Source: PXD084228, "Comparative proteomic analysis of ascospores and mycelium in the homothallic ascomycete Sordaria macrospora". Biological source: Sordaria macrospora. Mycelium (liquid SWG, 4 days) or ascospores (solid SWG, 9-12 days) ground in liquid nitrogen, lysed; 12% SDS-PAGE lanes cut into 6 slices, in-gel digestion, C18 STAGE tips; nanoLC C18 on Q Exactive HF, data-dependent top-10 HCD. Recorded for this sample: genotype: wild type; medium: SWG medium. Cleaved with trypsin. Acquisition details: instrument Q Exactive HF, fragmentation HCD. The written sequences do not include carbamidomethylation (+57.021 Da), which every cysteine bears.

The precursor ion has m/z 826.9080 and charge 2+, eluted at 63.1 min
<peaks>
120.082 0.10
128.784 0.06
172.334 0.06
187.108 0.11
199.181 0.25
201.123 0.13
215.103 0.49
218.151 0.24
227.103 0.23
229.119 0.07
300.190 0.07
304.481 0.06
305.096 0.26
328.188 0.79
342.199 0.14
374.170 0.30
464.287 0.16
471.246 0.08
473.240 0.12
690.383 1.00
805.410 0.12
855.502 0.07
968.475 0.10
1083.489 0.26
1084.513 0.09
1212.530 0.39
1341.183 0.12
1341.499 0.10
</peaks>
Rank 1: VDLLEDYDPEFVAK (confident)
Theoretical neutral mass: 1651.7981 Da
Matched intensity: 80%
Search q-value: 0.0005
Source protein: Pentafunctional AROM polypeptide (SMACR_02366, A0A8S8ZL03)
Taxon: Sordaria macrospora
Measured neutral mass: 1651.801 Da
Identified fragments: imm F = 120.08, a2 = 187.11, y2-NH3 = 201.12, b2 = 215.10, y2 = 218.15, int. PE = 227.10, int. DL = 229.12, a3 = 300.19, b3 = 328.19, int. PEF = 374.17, y4 = 464.29, int. DLLE = 471.25, int. PEFV = 473.24, y6 = 690.38, y7 = 805.41, y8 = 968.48, y9 = 1083.49, y10 = 1212.53